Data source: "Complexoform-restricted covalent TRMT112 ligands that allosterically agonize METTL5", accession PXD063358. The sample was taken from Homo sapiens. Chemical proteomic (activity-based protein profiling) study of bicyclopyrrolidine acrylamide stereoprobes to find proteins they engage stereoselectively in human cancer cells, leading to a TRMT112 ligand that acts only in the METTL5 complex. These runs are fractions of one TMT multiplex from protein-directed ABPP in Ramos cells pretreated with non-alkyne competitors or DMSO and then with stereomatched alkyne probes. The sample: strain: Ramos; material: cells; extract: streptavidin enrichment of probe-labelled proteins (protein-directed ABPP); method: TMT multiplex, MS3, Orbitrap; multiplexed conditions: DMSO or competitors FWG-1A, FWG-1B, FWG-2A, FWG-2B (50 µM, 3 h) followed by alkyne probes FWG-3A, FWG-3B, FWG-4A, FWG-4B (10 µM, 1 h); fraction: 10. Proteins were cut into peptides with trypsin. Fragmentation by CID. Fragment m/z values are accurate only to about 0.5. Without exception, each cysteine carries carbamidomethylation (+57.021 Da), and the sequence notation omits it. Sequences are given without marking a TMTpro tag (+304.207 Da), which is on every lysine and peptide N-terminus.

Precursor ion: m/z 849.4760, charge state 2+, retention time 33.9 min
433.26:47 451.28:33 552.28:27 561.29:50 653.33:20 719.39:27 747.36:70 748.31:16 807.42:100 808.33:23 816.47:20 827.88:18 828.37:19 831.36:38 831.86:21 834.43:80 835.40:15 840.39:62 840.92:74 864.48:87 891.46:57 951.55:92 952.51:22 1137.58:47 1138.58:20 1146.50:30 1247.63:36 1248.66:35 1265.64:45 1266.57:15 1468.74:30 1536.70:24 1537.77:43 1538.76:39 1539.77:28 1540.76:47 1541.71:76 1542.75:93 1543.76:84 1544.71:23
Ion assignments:
- 451.28: y1 +K
- 552.28: y2 +T
- 653.33: y3 +T
- 807.42: y5 +PG
- 864.48: y6 +G
- 951.55: y7 +S
- 1137.58: y8 +W
- 1265.64: y9 +Q
- 433.26: b1 +Q
- 561.29: b2 +Q
- 747.36: b3 +W
- 834.43: b4 +S
- 891.46: b5 +G
- 1146.50: b8 +PGT
- 1247.63: b9 +T
- 816.47: b4-H2O
- 719.39: a3
- 840.92: precursor-H2O(2+)
- 748.31: b3 isotope
- 808.33: y5 isotope
- 835.40: b4 isotope
- 952.51: y7 isotope
- 1138.58: y8 isotope
- 1248.66: b9 isotope
- 1266.57: y9 isotope
Top candidate: QQWSGPGTTK
Reliability: high
Could also be: -
Modified residues: only the fixed ones; Chemical formula: C63[13C]14H122N16[15N]4O22; Theoretical neutral mass: 1696.9394 Da; Error: -1.1 ppm; Intensity explained: 63%; Bonds covered: 8 of 9; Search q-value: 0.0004; Residues the ladder does not order: P6-G7